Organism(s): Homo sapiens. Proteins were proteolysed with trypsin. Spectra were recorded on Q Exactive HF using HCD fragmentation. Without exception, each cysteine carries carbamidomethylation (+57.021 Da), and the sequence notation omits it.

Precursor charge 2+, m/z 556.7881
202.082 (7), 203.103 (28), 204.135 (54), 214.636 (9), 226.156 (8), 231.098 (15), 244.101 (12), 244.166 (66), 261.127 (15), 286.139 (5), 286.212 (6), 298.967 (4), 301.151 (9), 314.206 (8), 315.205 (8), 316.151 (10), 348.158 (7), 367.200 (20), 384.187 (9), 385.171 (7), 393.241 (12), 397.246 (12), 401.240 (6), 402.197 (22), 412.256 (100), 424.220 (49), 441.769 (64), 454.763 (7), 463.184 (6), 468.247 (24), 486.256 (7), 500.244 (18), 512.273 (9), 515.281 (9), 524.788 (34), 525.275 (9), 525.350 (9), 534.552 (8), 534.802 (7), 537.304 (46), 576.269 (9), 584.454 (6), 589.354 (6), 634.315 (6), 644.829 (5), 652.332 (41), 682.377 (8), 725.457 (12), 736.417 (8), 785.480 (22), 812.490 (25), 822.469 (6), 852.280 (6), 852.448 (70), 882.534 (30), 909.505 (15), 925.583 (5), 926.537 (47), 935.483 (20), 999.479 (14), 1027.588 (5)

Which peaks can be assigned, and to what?
204.14,y2
367.20,y3
424.22,y4
537.30,y5
652.33,y6
852.45,y7
999.48,y8
500.24,y8 2+
261.13,b2
576.27,b4
634.32,y6-H2O
935.48,y8-CH4SO
468.25,y8-CH4SO 2+
397.25,b3-CH4SO
512.27,b4-CH4SO
682.38,b6-CH4SO
524.79,parent-CH4SO 2+
286.14,internal DLG
463.18,internal M(ox)K(lac)D
486.26,internal K(lac)DLG

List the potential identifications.
LM(ox)K(lac)DLGYGK - 0.90

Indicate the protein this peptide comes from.
ATPase WRNIP1 (WRNIP1, Q96S55), residues 625 to 633.

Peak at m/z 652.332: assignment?
The peak at m/z 652.332 comes from y6, that is, the last 6 residues (DLGYGK), charge 1+.

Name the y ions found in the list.
y2, y3, y4, y5, y6, y7 and y8.

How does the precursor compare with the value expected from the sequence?
The computed m/z is 556.7864; the error is therefore +3.0 ppm.